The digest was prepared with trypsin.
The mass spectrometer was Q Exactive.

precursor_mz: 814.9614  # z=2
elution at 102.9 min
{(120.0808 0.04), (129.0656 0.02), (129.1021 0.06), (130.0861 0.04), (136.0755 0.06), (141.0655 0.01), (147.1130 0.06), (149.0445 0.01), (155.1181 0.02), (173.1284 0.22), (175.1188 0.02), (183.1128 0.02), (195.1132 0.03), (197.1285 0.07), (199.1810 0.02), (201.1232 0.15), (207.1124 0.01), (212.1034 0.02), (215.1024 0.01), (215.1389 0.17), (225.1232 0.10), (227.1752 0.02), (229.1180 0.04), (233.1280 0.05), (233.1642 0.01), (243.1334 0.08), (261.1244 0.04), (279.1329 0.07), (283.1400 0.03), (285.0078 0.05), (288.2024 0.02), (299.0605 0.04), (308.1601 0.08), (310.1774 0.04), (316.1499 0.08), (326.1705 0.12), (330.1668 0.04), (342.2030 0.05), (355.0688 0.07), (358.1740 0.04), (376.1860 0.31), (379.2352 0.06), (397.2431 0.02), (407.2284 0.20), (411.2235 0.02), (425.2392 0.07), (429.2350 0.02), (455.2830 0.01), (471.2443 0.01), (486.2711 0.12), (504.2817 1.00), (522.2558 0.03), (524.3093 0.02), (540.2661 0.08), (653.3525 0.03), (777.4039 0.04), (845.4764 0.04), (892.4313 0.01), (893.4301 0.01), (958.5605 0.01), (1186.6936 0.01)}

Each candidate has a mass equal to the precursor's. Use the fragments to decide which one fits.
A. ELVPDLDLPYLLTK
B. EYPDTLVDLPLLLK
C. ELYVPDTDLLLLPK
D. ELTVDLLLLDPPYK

The answer is D.

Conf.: very high
Peak annotations: 504.2817 [y4+], 173.1284 [TV-CO internal], 407.2284 [y3+], 215.1389 [a2+], 201.1232 [TV internal], 326.1705 [b3-H2O+], 486.2711 [y4-H2O+], 225.1232 [b2-H2O+], 540.2661 [b5-H2O+], 243.1334 [b2+], 316.1499 [TVD internal], 425.2392 [b4-H2O+], 129.1021 [y1-H2O+], 136.0755 [Imm-Y], 147.1130 [y1+], 233.1280 [PY-CO internal], 342.2030 [DLL internal], 310.1774 [y2+], 261.1244 [PY internal], 229.1180 [DL internal], 358.1740 [PPY internal], 130.0861 [y1-NH3+], 845.4764 [y7+], 653.3525 [b6-H2O+], 195.1132 [PP internal], 227.1752 [LL internal], 429.2350 [LTVD internal], 199.1810 [LL-CO internal], 183.1128 [TV-H2O internal], 455.2830 [DLLL internal], 958.5605 [y8+], 215.1024 [VD internal]